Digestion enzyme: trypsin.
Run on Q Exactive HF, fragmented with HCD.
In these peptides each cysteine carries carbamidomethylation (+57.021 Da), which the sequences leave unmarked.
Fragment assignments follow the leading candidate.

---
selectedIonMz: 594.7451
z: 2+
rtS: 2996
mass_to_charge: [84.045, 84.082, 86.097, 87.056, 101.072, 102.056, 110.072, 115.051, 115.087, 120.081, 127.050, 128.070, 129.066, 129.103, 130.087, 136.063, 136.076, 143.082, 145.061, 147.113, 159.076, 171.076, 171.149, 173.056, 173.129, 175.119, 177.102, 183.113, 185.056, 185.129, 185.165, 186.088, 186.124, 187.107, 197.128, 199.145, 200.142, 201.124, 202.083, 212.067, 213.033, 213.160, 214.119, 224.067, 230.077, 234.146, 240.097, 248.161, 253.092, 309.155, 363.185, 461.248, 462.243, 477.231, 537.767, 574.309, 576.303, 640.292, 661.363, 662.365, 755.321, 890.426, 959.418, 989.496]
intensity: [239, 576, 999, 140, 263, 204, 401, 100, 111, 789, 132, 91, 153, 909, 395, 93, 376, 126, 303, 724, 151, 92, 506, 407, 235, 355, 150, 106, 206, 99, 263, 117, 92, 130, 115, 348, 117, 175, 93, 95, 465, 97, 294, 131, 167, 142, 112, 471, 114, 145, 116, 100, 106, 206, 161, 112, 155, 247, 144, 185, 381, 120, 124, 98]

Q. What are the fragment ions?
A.
84.08 imm K-NH3
87.06 imm N
120.08 imm F
129.10 y1-H2O
130.09 y1-NH3
136.08 imm Y
145.06 a2
147.11 y1
173.06 b2
202.08 a3
212.07 b3-H2O
230.08 b3
248.16 y2
363.19 y3
477.23 y4
640.29 y5
755.32 y6
959.42 y8

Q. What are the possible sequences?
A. N(deam)GGGFDYNDTK
Reliability: secure, 98%

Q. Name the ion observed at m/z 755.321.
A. m/z 755.321 is labelled y6, which refers to the last 6 residues (DYNDTK), charge 1+.